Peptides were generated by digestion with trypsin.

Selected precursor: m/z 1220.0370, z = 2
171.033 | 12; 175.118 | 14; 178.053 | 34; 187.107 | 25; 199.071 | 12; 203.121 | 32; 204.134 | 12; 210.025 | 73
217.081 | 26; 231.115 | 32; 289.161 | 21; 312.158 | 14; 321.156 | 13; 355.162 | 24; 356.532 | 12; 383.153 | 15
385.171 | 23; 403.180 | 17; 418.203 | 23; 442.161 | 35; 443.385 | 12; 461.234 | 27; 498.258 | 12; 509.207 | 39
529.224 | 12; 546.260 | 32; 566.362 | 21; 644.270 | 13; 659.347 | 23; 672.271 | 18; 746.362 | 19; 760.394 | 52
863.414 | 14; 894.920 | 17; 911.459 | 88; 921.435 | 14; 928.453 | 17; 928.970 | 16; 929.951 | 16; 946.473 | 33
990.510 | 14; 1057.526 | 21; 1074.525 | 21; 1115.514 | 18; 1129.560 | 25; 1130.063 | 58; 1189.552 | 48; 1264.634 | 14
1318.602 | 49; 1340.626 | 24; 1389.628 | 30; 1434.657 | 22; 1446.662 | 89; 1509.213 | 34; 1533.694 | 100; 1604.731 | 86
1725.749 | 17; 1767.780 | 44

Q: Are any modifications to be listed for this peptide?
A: No, none.

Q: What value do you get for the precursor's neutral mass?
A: From (m/z − 1.00728) × 2 we get 2438.059 Da.

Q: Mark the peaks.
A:
- 175.118: y1 +R
- 289.161: y2 +N
- 418.203: y3 +E
- 546.260: y4 +Q
- 659.347: y5 +L
- 760.394: y6 +T
- 946.473: y7 +W
- 1074.525: y8 +Q
- 1189.552: y9 +D
- 1318.602: y10 +E
- 1389.628: y11 +A
- 1446.662: y12 +G
- 1533.694: y13 +S
- 1604.731: y14 +A
- 1767.780: y15 +Y
- 231.115: b2 +MV
- 509.207: b4 +YD
- 672.271: b5 +Y
- 928.453: y7-H2O
- 203.121: a2
- 644.270: a5
- 442.161: YDY internal

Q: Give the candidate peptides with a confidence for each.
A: MVYDYYASGAEDQWTLQENR (99%)

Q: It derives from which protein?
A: Glycolate oxidase 1 (GLO1, Q9LRR9), residues 20 to 39 (shared; other genes: 8).

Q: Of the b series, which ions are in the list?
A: b2, b4 and b5.